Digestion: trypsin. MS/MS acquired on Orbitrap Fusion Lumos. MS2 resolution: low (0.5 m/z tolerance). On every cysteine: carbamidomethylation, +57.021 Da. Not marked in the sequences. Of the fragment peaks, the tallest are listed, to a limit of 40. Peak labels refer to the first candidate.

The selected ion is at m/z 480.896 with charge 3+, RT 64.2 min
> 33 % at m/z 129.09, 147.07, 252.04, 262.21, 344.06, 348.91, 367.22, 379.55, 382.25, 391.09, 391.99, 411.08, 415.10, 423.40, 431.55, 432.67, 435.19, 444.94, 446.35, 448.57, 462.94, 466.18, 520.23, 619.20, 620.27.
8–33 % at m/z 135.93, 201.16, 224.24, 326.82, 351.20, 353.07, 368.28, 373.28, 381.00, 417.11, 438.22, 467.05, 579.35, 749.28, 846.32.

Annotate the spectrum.
147.07 -> y1 +K, 262.21 -> y2 +D, 391.09 -> y3 +E, 520.23 -> y4 +E, 619.20 -> y5 +V, 431.55 -> y7++ +EN, 252.04 -> b2 +HN, 466.18 -> b4 +DV, 579.35 -> b5 +I, 129.09 -> y1-H2O, 224.24 -> a2, 367.22 -> y6++ or b3, 467.05 -> b4 M+1

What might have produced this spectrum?
HNDVIENVEEDK (prob. 0.99)

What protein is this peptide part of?
Protease B inhibitor 2 (PBI2, P0CT04), residues 59 to 70.